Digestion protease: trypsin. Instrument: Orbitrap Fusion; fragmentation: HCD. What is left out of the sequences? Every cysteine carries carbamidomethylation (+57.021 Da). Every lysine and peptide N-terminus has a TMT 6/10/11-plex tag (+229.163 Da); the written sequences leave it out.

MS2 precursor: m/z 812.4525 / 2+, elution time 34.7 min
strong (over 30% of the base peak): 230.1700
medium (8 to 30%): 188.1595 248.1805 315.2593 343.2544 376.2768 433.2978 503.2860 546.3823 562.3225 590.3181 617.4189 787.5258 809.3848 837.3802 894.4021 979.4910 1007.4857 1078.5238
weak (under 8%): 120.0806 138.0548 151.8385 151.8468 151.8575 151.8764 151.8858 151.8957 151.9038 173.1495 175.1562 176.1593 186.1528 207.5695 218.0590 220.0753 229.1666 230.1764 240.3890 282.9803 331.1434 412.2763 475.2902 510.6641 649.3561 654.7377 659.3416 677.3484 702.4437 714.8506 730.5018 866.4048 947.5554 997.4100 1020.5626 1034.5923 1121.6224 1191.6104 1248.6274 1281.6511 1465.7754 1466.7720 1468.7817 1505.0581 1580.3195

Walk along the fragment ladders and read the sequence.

In neutral form, the 2+ precursor at m/z 812.4525 has a mass of 1622.890 Da.

y-ion series, C-terminus onward, starting at 19.018 (water plus a proton):
y1 376.2768: +357.2590 = K(+229.16)
y2 433.2978: +57.0210 = G
y3 546.3823: +113.0845 = L/I
y4 617.4189: +71.0366 = A
y5 730.5018: +113.0829 = L/I
y6 787.5258: +57.0240 = G
y7 947.5554: +160.0296 = C(+57.02)
y8 1034.5923: +87.0369 = S
y9 1121.6224: +87.0301 = S
y10 1281.6511: +160.0287 = C(+57.02)
Step from the last y ion to MH+: 342.25 = L/I with the terminal +229.16

b ladder from the N-terminus, baseline proton = 1.007:
b1 343.2544: +342.2471 = L/I with the terminal +229.16
b2 503.2860: +160.0316 = C(+57.02)
b3 590.3181: +87.0321 = S
b4 677.3484: +87.0303 = S
b5 837.3802: +160.0318 = C(+57.02)
b6 894.4021: +57.0219 = G
b7 1007.4857: +113.0836 = L/I
b8 1078.5238: +71.0381 = A
b9 1191.6104: +113.0866 = L/I
b10 1248.6274: +57.0170 = G
From the last b ion to the whole peptide (MH+ - H2O): 357.26 = K(+229.16)

The peptide matched here is LCSSCGLALGK; its mass is calculated as 1622.889 Da. The steps do not tell L from I, so the letters chosen there are not shown by the ladders.

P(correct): 0.99
Fragment assignments: 218.0590: internal CG, 230.1700: intact tag, 315.2593: a1, 331.1434: internal CGL, 343.2544: b1, 376.2768: y1, 433.2978: y2, 475.2902: a2, 503.2860: b2, 546.3823: y3, 562.3225: a3, 590.3181: b3, 617.4189: y4, 649.3561: a4, 659.3416: b4-H2O, 677.3484: b4, 730.5018: y5, 787.5258: y6, 809.3848: a5, 837.3802: b5, 866.4048: a6, 894.4021: b6, 947.5554: y7, 979.4910: a7, 1007.4857: b7, 1034.5923: y8, 1078.5238: b8, 1121.6224: y9, 1191.6104: b9, 1248.6274: b10, 1281.6511: y10